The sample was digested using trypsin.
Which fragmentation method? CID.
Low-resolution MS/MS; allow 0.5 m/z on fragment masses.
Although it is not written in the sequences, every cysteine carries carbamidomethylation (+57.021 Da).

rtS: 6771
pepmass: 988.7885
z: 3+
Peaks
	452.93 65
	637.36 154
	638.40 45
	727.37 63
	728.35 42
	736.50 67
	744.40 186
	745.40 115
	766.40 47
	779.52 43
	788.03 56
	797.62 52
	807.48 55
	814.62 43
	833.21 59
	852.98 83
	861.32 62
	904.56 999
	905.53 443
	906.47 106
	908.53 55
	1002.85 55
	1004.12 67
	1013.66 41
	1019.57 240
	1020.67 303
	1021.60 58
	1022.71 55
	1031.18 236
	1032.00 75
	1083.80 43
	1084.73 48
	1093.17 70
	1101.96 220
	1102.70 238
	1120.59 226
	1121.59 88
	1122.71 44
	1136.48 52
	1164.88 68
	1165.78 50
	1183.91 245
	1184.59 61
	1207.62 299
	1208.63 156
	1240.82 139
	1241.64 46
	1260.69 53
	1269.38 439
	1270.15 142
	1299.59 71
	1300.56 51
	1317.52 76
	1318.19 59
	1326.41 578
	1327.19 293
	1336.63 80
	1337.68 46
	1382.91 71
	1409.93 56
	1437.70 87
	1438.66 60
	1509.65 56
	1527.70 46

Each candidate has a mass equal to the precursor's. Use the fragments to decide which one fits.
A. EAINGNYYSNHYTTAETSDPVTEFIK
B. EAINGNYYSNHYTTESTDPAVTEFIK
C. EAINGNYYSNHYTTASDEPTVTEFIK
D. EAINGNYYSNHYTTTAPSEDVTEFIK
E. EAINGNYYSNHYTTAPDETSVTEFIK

The answer is B, EAINGNYYSNHYTTESTDPAVTEFIK. The b and y ions that match come to 17 for A, 22 for B, 15 for C, 15 for D and 15 for E.

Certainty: 0.99
Peak identities:
  452.93 y8^2
  637.36 y5
  638.40 y5 M+1
  736.50 y6
  744.40 b7-18
  745.40 b7-18 M+1
  807.48 y7
  904.56 y8
  905.53 y8 M+1
  1019.57 y9
  1020.67 y18^2
  1031.18 b18^2
  1101.96 y19^2
  1120.59 y10
  1121.59 y10 M+1
  1183.91 y20^2
  1207.62 y11
  1208.63 y11 M+1
  1240.82 y21^2
  1269.38 y22^2
  1326.41 y23^2
  1336.63 y12
  1337.68 y12 M+1
  1437.70 y13
  1438.66 y13 M+1
  1509.65 b13-18
  1527.70 b13